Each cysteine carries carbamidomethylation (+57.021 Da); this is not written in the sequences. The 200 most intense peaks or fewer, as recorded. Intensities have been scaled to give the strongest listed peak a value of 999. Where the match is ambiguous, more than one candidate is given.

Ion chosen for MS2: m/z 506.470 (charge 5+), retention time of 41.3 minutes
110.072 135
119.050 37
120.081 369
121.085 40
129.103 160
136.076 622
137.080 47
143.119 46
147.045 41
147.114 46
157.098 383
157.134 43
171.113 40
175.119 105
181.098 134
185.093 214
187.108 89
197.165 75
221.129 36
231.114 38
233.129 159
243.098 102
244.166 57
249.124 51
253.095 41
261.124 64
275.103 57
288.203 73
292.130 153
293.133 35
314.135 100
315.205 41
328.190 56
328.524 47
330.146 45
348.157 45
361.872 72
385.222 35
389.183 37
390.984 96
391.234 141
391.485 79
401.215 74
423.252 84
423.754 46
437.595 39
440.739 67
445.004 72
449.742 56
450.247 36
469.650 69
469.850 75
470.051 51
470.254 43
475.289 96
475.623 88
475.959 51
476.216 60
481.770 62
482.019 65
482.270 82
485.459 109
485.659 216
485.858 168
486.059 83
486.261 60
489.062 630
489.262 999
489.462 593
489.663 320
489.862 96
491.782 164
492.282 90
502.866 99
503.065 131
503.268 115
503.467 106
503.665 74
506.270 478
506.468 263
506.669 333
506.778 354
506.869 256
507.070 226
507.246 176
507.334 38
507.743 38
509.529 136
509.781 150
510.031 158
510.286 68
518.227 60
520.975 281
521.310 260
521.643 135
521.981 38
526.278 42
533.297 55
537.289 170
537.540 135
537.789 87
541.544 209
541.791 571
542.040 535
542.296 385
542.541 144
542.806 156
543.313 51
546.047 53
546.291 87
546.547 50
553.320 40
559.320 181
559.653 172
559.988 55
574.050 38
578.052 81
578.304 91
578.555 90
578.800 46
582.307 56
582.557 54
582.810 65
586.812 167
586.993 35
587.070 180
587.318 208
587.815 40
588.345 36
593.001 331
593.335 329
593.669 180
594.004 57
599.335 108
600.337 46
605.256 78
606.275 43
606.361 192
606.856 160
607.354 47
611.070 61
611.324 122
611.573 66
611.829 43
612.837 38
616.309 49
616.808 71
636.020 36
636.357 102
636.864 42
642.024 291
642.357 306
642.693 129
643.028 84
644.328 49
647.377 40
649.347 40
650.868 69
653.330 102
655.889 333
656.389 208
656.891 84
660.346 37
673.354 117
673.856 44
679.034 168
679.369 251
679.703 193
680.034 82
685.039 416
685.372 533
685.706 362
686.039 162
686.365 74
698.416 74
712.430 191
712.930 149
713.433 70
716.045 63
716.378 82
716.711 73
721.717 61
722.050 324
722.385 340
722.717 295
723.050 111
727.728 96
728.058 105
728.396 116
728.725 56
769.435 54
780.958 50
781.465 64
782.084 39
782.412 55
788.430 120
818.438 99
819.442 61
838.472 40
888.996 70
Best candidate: SPYQEFTDHLVKTHTRVSVQR
Confidence in the match: 99%
Modifications: none; Elemental formula: C111H174N34O34; Monoisotopic mass: 2527.2932 Da; Explained intensity: 51%; Cleavages seen: 15 of 20; Protein's organism: Homo sapiens; Measured neutral mass: 2527.314 Da
Annotated peaks:
110.072: immonium H
120.081: immonium F
121.085: immonium F isotope
136.076: immonium Y
137.080: immonium Y isotope
157.098: a2
175.119: y1
185.093: b2
328.190: y8+++
328.524: y8+++ isotope
330.146: b3-H2O
348.157: b3
361.872: y9+++
385.222: y3-NH3
389.183: int. PYQ
423.252: y7++
423.754: y7++ isotope
437.595: y11+++
469.650: y19^5
469.850: y19^5 isotope
470.051: y19^5 2nd isotope
470.254: y19^5 3rd isotope
475.289: y12+++
475.623: y12+++ isotope
475.959: y12+++ 2nd isotope
476.216: b4
489.062: y20^5
489.262: y20^5 isotope
489.462: y20^5 2nd isotope
489.663: y20^5 3rd isotope
491.782: y8++
492.282: y8++ isotope
502.866: precursor-H2O^5
503.065: precursor-NH3^5
503.268: precursor-NH3^5 isotope
503.467: precursor-NH3^5 2nd isotope
503.665: precursor-NH3^5 3rd isotope
506.468: precursor^5
506.669: precursor^5 isotope
506.869: precursor^5 2nd isotope
507.070: precursor^5 3rd isotope
518.227: int. PYQE
520.975: y13+++
521.310: y13+++ isotope
521.643: y13+++ 2nd isotope
521.981: y13+++ 3rd isotope
533.297: y9-H2O++
559.320: y14+++
559.653: y14+++ isotope
559.988: y14+++ 2nd isotope
588.345: y5
593.001: y15+++
593.335: y15+++ isotope
593.669: y15+++ 2nd isotope
594.004: y15+++ 3rd isotope
605.256: b5
642.024: y16+++
642.357: y16+++ isotope
642.693: y16+++ 2nd isotope
643.028: y16+++ 3rd isotope
647.377: y11-NH3++
655.889: y11++
656.389: y11++ isotope
656.891: y11++ 2nd isotope
685.039: y17+++
685.372: y17+++ isotope
685.706: y17+++ 2nd isotope
686.039: y17+++ 3rd isotope
712.430: y12++
712.930: y12++ isotope
713.433: y12++ 2nd isotope
727.728: y18+++
728.058: y18+++ isotope
728.396: y18+++ 2nd isotope
728.725: y18+++ 3rd isotope
780.958: y13++
781.465: y13++ isotope
782.084: y19+++
782.412: y19+++ isotope
838.472: y14++
888.996: y15++

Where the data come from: The biological source of the sample is Homo sapiens. The peptides come from proteins digested with trypsin. Method used for fragmentation: HCD.